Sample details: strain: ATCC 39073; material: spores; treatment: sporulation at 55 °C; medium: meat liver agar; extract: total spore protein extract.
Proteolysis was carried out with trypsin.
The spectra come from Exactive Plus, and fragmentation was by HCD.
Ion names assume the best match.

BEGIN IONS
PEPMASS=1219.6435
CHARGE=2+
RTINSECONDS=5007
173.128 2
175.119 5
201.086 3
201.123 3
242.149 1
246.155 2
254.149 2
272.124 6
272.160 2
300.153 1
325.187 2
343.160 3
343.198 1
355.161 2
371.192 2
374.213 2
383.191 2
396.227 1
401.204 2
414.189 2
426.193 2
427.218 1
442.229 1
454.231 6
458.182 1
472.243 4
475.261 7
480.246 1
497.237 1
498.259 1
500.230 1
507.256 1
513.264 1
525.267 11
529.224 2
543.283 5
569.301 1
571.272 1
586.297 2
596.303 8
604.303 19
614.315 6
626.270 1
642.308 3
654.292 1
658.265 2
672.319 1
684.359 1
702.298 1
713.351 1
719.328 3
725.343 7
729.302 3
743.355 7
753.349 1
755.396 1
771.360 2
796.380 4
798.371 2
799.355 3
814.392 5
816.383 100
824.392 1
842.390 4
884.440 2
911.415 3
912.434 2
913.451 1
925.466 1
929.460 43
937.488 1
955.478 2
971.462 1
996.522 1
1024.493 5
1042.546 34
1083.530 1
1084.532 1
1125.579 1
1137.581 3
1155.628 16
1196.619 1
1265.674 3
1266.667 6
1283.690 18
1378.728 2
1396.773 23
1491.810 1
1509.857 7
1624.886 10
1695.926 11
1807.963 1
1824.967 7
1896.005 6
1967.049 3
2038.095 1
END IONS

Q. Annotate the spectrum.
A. 175.119 = y1 | 246.155 = y2 | 374.213 = y3 | 475.261 = y4 | 604.303 = y5 | 719.328 = y6 | 816.383 = y7 | 929.460 = y8 | 1042.546 = y9 | 1155.628 = y10 | 1283.690 = y11 | 1396.773 = y12 | 1509.857 = y13 | 1624.886 = y14 | 1695.926 = y15 | 1824.967 = y16 | 1896.005 = y17 | 1967.049 = y18 | 2038.095 = y19 | 201.123 = b2 | 272.160 = b3 | 401.204 = b4 | 472.243 = b5 | 614.315 = b7 | 743.355 = b8 | 814.392 = b9 | 586.297 = y5-H2O | 702.298 = y6-NH3 | 798.371 = y7-H2O | 799.355 = y7-NH3 | 912.434 = y8-NH3 | 1265.674 = y11-H2O | 1266.667 = y11-NH3 | 254.149 = b3-H2O | 383.191 = b4-H2O | 454.231 = b5-H2O | 525.267 = b6-H2O | 596.303 = b7-H2O | 725.343 = b8-H2O | 796.380 = b9-H2O | 911.415 = b10-H2O | 1024.493 = b11-H2O | 1137.581 = b12-H2O | 1378.728 = b14-H2O | 1491.810 = b15-H2O | 173.128 = a2 | 201.086 = internal AE | 242.149 = internal IQ | 272.124 = internal AEA | 300.153 = internal VAE | 343.160 = internal AEAA | 371.192 = internal VAEA

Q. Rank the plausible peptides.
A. TVAEAAAEADIIQILLPDETQAR
Conf.: confident